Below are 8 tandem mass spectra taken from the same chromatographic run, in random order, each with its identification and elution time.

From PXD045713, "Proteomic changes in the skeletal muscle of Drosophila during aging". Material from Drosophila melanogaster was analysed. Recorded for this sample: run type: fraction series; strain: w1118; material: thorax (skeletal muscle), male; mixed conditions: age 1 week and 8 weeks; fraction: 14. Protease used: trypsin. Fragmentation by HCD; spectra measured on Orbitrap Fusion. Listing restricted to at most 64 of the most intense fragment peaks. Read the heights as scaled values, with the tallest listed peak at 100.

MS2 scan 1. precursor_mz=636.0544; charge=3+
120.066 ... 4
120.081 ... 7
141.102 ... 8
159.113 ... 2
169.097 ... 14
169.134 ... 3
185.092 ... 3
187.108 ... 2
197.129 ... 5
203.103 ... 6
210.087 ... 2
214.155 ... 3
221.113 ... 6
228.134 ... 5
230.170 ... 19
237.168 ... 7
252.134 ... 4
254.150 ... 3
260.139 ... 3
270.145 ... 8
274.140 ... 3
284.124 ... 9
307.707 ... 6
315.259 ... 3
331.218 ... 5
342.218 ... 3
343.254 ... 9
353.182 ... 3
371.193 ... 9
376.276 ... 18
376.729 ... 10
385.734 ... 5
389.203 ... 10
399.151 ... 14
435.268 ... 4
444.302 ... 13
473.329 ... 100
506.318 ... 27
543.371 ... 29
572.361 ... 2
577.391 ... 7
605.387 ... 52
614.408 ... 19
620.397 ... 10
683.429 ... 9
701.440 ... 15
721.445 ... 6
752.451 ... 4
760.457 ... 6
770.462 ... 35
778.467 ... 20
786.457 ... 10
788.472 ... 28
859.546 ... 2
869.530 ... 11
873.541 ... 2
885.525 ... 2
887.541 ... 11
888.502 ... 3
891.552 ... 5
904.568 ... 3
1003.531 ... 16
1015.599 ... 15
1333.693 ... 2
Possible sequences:
1) [+229.1629]-TLVASSVQIGTFPK[+229.1629] (99%)
Ions assigned: 473.329 = y2, 770.462 = b6-18, 543.371 = b3, 788.472 = b6, 778.467 = y5, 614.408 = b4, 230.170 = cleaved tag, 376.276 = y1, 701.440 = b5, 1015.599 = b8, 169.097 = SV-18 internal, 444.302 = b2, 887.541 = b7, 869.530 = b7-18, 620.397 = y3, 683.429 = b5-18, 120.081 = Imm-F, 237.168 = y2^2, 721.445 = y4, 760.457 = y5-18, 891.552 = y6, 228.134 = VQ internal, 331.218 = b1, 274.140 = SSV internal, 859.546 = a7, 159.113 = SV-28 internal, 873.541 = y6-18, 187.108 = SV internal
Elution time: 92.3 minutes

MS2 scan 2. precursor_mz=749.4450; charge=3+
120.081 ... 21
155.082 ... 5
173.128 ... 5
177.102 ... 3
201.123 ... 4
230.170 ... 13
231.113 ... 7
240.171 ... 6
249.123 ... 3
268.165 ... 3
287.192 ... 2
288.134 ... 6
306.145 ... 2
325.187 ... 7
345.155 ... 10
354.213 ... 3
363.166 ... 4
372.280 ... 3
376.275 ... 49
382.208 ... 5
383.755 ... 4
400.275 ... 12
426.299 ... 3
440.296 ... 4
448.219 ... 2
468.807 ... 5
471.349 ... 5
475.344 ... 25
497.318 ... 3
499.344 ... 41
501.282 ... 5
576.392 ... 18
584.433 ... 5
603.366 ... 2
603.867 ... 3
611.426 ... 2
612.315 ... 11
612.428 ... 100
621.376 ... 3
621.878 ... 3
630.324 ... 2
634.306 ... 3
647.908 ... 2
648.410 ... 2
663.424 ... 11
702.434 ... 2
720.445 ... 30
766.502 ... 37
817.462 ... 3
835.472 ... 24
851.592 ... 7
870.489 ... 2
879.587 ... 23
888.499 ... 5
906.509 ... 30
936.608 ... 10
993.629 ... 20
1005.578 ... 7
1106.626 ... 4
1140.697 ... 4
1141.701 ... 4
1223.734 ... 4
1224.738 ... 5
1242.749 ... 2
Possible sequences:
1) [+229.1629]-GLVLPGIGGFTVADGSTVK[+229.1629] (99%)
Ions assigned: 612.428 = b4, 376.275 = y1, 499.344 = b3, 766.502 = b6, 906.509 = y7, 720.445 = y5, 475.344 = y2, 835.472 = y6, 879.587 = b7, 120.081 = Imm-F, 993.629 = b9, 576.392 = y3, 230.170 = cleaved tag, 400.275 = b2, 663.424 = y4, 936.608 = b8, 851.592 = a7, 231.113 = FT-18 internal, 1005.578 = y8, 325.187 = PGIG internal, 288.134 = GFT-18 internal, 173.128 = TV-28 internal, 1224.738 = b11-18 M+1, 584.433 = a4, 471.349 = a3, 888.499 = y7-18, 155.082 = PG internal, 382.208 = PGIGG internal, 1223.734 = b11-18, 201.123 = TV internal, 1106.626 = y9, 1141.701 = b10 M+1, 363.166 = GGFT internal, 1140.697 = b10, 372.280 = a2, 249.123 = FT internal, 268.165 = LPG internal, 817.462 = y6-18, 702.434 = y5-18, 306.145 = GFT internal, 287.192 = b1
Elution time: 126.0 minutes

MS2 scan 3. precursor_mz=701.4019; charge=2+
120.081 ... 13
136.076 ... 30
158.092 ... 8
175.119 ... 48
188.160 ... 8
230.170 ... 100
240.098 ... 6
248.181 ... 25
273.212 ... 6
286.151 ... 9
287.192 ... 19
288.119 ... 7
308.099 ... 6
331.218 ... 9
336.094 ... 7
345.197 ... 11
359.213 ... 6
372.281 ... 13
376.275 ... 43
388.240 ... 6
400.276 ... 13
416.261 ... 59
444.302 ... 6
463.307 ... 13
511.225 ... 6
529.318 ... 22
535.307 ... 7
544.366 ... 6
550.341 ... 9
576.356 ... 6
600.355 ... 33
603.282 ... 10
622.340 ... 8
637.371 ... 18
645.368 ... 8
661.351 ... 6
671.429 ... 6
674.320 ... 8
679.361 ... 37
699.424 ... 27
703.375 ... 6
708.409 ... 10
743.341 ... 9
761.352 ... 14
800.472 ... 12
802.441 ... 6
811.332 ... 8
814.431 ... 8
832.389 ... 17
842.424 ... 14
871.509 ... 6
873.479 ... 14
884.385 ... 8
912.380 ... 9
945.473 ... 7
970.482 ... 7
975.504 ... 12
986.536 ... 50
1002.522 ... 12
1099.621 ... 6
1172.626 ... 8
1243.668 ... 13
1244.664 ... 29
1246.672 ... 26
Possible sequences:
1) [+229.1629]-GIEAVTADLQR (99%)
Ions assigned: 230.170 = cleaved tag, 416.261 = y3, 986.536 = b8, 175.119 = y1, 600.355 = b4, 699.424 = b5, 529.318 = b3, 287.192 = b1, 873.479 = y8, 400.276 = b2, 372.281 = a2, 1002.522 = y9, 800.472 = b6, 286.151 = y2-17, 158.092 = y1-17, 288.119 = TAD internal, 802.441 = y7, 671.429 = a5, 871.509 = b7, 1099.621 = b9, 703.375 = y6
Elution time: 59.2 minutes

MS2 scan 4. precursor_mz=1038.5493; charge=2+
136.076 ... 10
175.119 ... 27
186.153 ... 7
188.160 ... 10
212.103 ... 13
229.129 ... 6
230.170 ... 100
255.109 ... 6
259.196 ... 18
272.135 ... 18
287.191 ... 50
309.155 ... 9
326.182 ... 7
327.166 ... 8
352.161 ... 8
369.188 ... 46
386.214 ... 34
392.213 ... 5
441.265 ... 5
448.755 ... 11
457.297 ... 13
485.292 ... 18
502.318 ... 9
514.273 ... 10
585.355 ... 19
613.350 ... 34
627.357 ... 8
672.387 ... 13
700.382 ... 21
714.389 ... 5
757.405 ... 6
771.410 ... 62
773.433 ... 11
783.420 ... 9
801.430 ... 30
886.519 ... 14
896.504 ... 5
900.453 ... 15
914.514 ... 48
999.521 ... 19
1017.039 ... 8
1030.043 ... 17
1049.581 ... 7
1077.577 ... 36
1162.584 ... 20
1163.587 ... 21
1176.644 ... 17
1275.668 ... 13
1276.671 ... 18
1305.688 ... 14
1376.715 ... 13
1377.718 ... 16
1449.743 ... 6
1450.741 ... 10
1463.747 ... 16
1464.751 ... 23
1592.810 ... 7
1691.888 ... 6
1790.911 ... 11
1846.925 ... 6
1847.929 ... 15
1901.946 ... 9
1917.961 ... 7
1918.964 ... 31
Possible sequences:
1) [+229.1629]-GPTQSTLYVEGSLQPNR (99%)
Ions assigned: 230.170 = cleaved tag, 771.410 = y7, 287.191 = b1, 914.514 = b7, 369.188 = y3-17, 1077.577 = b8, 386.214 = y3, 613.350 = b4, 801.430 = b6, 175.119 = y1, 1464.751 = y13 M+1, 1163.587 = y10 M+1, 700.382 = b5, 1162.584 = y10, 999.521 = y9, 585.355 = a4, 259.196 = a1, 272.135 = y2-17, 485.292 = b3, 1276.671 = y11 M+1, 1030.043 = parent-17^2, 1176.644 = b9, 1463.747 = y13, 1377.718 = y12 M+1, 900.453 = y8, 886.519 = a7, 1305.688 = b10, 457.297 = a3, 1376.715 = y12, 672.387 = a5, 212.103 = PN internal, 1275.668 = y11, 773.433 = a6, 136.076 = Imm-Y, 514.273 = y4, 1450.741 = b12 M+1, 783.420 = b6-18, 309.155 = PTQ-18 internal, 327.166 = PTQ internal, 627.357 = y5, 1049.581 = a8, 1449.743 = b12, 896.504 = b7-18, 714.389 = y6
Elution time: 53.8 minutes

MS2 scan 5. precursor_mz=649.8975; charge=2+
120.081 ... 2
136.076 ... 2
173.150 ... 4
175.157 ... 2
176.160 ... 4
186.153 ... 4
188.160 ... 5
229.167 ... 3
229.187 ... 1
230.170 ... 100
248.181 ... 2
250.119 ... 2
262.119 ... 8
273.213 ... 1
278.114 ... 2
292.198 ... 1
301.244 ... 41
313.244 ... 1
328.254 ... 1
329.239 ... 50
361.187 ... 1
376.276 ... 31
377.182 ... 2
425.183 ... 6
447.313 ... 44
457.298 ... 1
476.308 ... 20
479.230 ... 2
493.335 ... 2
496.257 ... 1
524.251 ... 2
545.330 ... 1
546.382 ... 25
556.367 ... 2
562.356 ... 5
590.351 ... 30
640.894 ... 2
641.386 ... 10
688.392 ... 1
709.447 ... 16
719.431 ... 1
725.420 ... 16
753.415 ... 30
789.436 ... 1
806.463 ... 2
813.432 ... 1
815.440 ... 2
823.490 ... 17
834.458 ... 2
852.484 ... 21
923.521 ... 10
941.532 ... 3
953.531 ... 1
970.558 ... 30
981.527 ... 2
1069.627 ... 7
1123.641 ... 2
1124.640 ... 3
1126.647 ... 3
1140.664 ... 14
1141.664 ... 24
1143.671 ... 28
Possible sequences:
1) [+229.1629]-VFNYVAK[+229.1629] (99%)
Ions assigned: 230.170 = cleaved tag, 329.239 = b1, 447.313 = y2, 301.244 = a1, 376.276 = y1, 970.558 = y6, 753.415 = b4, 590.351 = b3, 546.382 = y3, 852.484 = b5, 476.308 = b2, 823.490 = y5, 709.447 = y4, 725.420 = a4, 641.386 = parent-17^2, 923.521 = b6, 262.119 = FN internal, 425.183 = FNY internal, 562.356 = a3, 806.463 = y5-17, 136.076 = Imm-Y, 278.114 = NY internal, 120.081 = Imm-F, 524.251 = FNYV internal, 250.119 = NY-28 internal, 377.182 = NYV internal, 640.894 = parent-18^2, 953.531 = y6-17
Elution time: 69.2 minutes

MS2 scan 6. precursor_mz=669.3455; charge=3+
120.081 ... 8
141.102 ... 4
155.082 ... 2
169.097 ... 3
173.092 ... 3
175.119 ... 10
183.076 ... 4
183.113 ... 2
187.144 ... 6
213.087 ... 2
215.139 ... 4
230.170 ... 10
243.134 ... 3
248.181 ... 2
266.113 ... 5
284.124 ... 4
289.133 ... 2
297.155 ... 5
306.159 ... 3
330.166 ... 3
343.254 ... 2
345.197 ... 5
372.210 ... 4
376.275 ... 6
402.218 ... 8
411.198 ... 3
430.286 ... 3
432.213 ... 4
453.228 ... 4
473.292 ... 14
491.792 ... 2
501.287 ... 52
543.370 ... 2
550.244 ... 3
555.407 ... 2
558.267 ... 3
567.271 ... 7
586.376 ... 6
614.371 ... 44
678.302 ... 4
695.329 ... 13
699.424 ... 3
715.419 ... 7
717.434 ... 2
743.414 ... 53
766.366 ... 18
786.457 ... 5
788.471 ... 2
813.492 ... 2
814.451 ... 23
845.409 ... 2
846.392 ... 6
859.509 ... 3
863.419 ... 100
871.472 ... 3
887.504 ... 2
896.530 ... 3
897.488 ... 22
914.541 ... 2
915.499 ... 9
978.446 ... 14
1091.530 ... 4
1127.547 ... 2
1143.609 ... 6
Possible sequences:
1) [+229.1629]-DGVIEATLDPAQNFMR (99%)
Ions assigned: 863.419 = y7, 743.414 = b5, 501.287 = b3, 614.371 = b4, 814.451 = b6, 897.488 = b7-18, 766.366 = y6, 473.292 = a3, 978.446 = y8, 695.329 = y5, 230.170 = cleaved tag, 175.119 = y1, 915.499 = b7, 120.081 = Imm-F, 402.218 = b2, 567.271 = y4, 715.419 = a5, 187.144 = TL-28 internal, 846.392 = y7-17, 586.376 = a4, 1143.609 = b9, 297.155 = PAQ internal, 786.457 = a6, 345.197 = b1, 284.124 = DPA internal, 432.213 = y7^2, 678.302 = y5-17, 215.139 = TL internal, 141.102 = PA-28 internal, 453.228 = y3, 1091.530 = y9, 169.097 = PA internal, 330.166 = TLD internal, 243.134 = IE internal, 173.092 = AT internal, 550.244 = y4-17, 411.198 = PAQN internal, 306.159 = y2, 558.267 = PAQNF internal, 155.082 = AT-18 internal, 213.087 = DP internal, 289.133 = y2-17, 887.504 = a7
Elution time: 98.0 minutes

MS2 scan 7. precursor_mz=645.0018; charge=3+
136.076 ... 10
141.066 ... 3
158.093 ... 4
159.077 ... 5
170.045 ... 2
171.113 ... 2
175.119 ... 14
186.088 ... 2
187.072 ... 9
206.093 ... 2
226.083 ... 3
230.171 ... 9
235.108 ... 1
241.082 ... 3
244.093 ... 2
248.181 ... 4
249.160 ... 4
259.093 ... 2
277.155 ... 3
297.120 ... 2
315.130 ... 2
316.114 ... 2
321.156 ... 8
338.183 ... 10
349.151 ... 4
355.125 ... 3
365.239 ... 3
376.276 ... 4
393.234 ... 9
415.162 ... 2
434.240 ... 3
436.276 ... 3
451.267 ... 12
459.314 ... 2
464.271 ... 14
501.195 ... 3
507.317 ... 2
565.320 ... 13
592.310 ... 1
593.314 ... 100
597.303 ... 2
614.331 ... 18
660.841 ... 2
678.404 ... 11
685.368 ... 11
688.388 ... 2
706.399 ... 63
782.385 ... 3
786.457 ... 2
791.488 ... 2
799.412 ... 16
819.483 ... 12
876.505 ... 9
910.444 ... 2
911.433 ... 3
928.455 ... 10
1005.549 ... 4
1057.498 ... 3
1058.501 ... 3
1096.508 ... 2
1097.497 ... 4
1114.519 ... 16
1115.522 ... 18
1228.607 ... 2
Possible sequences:
1) [+229.1629]-YAEIIGEENAYLYR (99%)
Ions assigned: 593.314 = b3, 706.399 = b4, 614.331 = y4, 1115.522 = y9 M+1, 799.412 = y6, 1114.519 = y9, 464.271 = b2, 175.119 = y1, 565.320 = a3, 451.267 = y3, 819.483 = b5, 685.368 = y5, 678.404 = a4, 338.183 = y2, 928.455 = y7, 136.076 = Imm-Y, 187.072 = GE internal, 230.171 = cleaved tag, 393.234 = b1, 876.505 = b6, 321.156 = y2-17, 159.077 = GE-28 internal, 1097.497 = y9-17, 249.160 = YL-28 internal, 158.093 = y1-17, 349.151 = NAY internal, 1005.549 = b7, 226.083 = EN-18 internal, 1058.501 = y8 M+1, 1057.498 = y8, 434.240 = y3-17, 365.239 = a1, 277.155 = YL internal, 241.082 = EE-18 internal, 911.433 = y7-17, 782.385 = y6-17, 436.276 = a2, 315.130 = ENA internal, 244.093 = EN internal, 910.444 = y7-18, 688.388 = b4-18, 316.114 = GEE internal, 171.113 = IG internal, 186.088 = NA internal, 297.120 = ENA-18 internal, 1096.508 = y9-18, 259.093 = EE internal, 597.303 = y4-17, 791.488 = a5, 235.108 = AY internal
Elution time: 83.0 minutes

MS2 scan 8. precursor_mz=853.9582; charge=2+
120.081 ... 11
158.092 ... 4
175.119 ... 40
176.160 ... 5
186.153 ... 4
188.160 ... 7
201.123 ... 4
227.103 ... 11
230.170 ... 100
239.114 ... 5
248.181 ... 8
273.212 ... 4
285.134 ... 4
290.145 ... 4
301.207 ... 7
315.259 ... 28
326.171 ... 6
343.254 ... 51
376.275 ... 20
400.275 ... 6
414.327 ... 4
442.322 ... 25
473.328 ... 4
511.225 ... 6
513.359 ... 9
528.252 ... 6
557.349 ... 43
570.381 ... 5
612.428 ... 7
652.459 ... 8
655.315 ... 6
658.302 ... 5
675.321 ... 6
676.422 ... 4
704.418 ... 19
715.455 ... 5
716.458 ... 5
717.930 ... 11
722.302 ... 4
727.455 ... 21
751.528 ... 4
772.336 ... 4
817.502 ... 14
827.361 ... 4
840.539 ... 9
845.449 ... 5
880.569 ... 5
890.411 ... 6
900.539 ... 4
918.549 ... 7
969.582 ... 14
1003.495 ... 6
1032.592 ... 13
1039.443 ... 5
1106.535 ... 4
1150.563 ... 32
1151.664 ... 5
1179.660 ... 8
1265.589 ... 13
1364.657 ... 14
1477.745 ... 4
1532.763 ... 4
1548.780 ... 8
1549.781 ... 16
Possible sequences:
1) [+229.1629]-LVDFLTNFHTDR (99%)
Ions assigned: 230.170 = cleaved tag, 343.254 = b1, 557.349 = b3, 175.119 = y1, 1150.563 = y9, 315.259 = a1, 442.322 = b2, 704.418 = b4, 1364.657 = y11, 817.502 = b5, 1032.592 = b7, 1265.589 = y10, 120.081 = Imm-F, 1179.660 = b8, 918.549 = b6, 675.321 = y5, 528.252 = y4, 890.411 = y7, 1003.495 = y8, 511.225 = y4-17, 239.114 = HT internal, 1151.664 = a8, 845.449 = parent-17^2, 414.327 = a2, 285.134 = FH internal, 158.092 = y1-17, 900.539 = b6-18, 772.336 = y6-17, 676.422 = a4, 290.145 = y2
Elution time: 100.0 minutes